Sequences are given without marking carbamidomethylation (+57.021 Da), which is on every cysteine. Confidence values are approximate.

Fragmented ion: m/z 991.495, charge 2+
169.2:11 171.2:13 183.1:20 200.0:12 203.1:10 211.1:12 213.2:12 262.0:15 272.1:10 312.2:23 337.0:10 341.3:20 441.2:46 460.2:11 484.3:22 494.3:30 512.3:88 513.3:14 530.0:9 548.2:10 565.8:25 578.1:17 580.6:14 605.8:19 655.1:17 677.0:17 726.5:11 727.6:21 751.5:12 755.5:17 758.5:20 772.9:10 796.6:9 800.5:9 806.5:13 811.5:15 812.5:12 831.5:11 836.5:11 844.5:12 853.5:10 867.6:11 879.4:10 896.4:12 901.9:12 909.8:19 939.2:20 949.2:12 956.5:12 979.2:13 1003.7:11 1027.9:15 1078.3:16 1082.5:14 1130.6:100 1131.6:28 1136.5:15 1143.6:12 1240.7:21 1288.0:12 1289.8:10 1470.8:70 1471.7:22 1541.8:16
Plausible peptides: {"TPIEAPDQPPGSFANVVDK": "highly likely"}
Mods: none; Elemental formula: C88H136N22O30; Bond coverage: 7 of 18; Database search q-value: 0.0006; Stretches of unproven order: T1-I3, P6-Q8, P9-G11, S12-N15, D18-K19
Ion assignments:
169.2 11 ?
171.2 13 a2
183.1 20 ?
200.0 12 ?
203.1 10 ?
211.1 12 ?
213.2 12 ?
262.0 15 y2
272.1 10 ?
312.2 23 b3
337.0 10 ?
341.3 20 ?
441.2 46 b4
460.2 11 y4
484.3 22 a5
494.3 30 b5-H2O
512.3 88 b5
513.3 14 b5 iso1
530.0 9 ?
548.2 10 ?
565.8 25 y11++
578.1 17 ?
580.6 14 ?
605.8 19 ?
655.1 17 ?
677.0 17 ?
726.5 11 ?
727.6 21 ?
751.5 12 ?
755.5 17 ?
758.5 20 ?
772.9 10 ?
796.6 9 ?
800.5 9 ?
806.5 13 ?
811.5 15 ?
812.5 12 ?
831.5 11 ?
836.5 11 ?
844.5 12 ?
853.5 10 ?
867.6 11 ?
879.4 10 y8
896.4 12 ?
901.9 12 ?
909.8 19 ?
939.2 20 ?
949.2 12 ?
956.5 12 ?
979.2 13 ?
1003.7 11 ?
1027.9 15 ?
1078.3 16 ?
1082.5 14 ?
1130.6 100 y11
1131.6 28 y11 iso1
1136.5 15 ?
1143.6 12 ?
1240.7 21 y12-H2O
1288.0 12 ?
1289.8 10 ?
1470.8 70 y14
1471.7 22 y14 iso1
1541.8 16 y15

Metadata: This one is from Methylorubrum extorquens PA1. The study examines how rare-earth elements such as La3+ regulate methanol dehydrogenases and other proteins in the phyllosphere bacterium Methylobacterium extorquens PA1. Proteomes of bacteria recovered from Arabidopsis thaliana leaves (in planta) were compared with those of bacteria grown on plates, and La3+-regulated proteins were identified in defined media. Conditions of this sample: strain: PA1; material: bacterial cells; setting: in planta (Arabidopsis thaliana phyllosphere). The proteins had been digested by trypsin. Fragment spectra were generated by HCD and measured on Orbitrap Fusion. Fragments were measured at unit resolution, so match them within 0.5 m/z.